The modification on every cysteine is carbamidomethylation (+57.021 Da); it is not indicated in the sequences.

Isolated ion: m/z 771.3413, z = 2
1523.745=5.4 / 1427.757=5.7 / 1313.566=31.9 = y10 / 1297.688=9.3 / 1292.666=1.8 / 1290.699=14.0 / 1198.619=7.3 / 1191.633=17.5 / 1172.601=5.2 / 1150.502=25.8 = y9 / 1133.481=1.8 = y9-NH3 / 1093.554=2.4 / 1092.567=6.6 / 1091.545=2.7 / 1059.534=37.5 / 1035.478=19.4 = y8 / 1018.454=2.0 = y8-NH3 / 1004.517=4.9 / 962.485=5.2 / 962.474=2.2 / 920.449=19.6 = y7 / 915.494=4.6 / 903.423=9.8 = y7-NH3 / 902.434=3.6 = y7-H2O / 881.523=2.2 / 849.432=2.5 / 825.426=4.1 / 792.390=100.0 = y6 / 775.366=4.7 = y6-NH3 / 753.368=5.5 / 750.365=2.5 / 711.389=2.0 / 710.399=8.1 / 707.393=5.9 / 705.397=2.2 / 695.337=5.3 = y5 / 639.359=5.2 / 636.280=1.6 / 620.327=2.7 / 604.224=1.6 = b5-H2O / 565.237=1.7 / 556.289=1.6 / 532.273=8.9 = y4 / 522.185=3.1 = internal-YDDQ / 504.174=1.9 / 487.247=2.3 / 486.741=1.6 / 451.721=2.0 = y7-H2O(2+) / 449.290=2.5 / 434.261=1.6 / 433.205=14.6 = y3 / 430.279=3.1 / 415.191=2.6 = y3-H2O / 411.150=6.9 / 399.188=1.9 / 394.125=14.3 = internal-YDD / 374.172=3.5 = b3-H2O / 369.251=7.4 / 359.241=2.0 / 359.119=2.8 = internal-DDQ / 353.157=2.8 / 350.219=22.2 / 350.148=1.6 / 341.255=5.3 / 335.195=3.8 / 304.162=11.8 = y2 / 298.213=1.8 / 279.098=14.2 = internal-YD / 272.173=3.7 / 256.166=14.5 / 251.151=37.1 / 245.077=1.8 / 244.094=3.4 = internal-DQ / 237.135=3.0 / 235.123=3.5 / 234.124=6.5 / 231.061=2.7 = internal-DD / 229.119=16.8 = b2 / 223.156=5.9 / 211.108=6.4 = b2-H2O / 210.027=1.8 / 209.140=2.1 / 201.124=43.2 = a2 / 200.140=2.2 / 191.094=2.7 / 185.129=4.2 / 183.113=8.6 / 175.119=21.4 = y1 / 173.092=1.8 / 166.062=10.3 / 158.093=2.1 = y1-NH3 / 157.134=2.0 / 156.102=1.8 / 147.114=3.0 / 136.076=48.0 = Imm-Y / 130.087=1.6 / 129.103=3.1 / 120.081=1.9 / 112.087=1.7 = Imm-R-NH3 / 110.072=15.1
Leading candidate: EVYDDQPYVEER (prob. 99%)
Modifications: none
Formula: C67H96N16O26
Share of listed intensity explained: 54%
Source protein: CTP synthase (pyrG, A0ABY3ZAP3)
Location: 458-469
Neutral mass: 1540.668 Da
Stretches of unproven order: E1-V2

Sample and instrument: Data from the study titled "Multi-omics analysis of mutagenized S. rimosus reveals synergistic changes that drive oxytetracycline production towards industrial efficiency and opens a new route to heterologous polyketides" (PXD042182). Material from Streptomyces rimosus subsp. rimosus was analysed. Experimental condition: material: cells. Proteins were subjected to digestion with trypsin. Recorded on Q Exactive HF. Peaks come from MaxQuant's processed lists, in which most multiply charged fragments are given as 1+.